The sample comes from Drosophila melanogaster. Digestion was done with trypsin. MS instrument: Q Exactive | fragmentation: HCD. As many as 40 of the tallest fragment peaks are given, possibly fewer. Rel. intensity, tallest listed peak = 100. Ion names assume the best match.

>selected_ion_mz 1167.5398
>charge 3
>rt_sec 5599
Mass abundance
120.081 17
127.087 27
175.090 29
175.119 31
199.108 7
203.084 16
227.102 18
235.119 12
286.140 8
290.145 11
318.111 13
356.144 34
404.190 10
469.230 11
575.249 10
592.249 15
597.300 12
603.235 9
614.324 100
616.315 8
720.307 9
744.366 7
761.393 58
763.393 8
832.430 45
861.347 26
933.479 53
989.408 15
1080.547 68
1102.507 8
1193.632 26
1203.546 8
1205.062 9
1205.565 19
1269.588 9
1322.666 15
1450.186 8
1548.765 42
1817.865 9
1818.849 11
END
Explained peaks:
* 175.119 = y1 +R
* 290.145 = y2 +D
* 404.190 = y3 +N
* 614.324 = y5 +PI
* 761.393 = y6 +F
* 832.430 = y7 +A
* 933.479 = y8 +T
* 1080.547 = y9 +F
* 1193.632 = y10 +I
* 1322.666 = y11 +E
* 1548.765 = y13 +PE
* 1817.865 = y16 +GPD
* 1205.062 = y22^2
* 203.084 = b2 +AM
* 318.111 = b3 +D
* 597.300 = y5-NH3
* 744.366 = y6-NH3
* 175.090 = a2
* 199.108 = int PE-CO
* 227.102 = int PE
* 235.119 = int PH
* 286.140 = int N(+0.98)GL
* 356.144 = int PEE
* 469.230 = int PEEI
* 592.249 = int PHNAGD
* 120.081 = imm. F
* 1205.565 = y22^2 M+1
Best candidate: AMDN(+0.98)GLFTLGAPHNAGDGPDPEEIFTAFPINDR, 40%; else AMDNGLFTLGAPHN(+0.98)AGDGPDPEEIFTAFPINDR, 30%
Localization is not certain.
Measured neutral mass: 3499.598 Da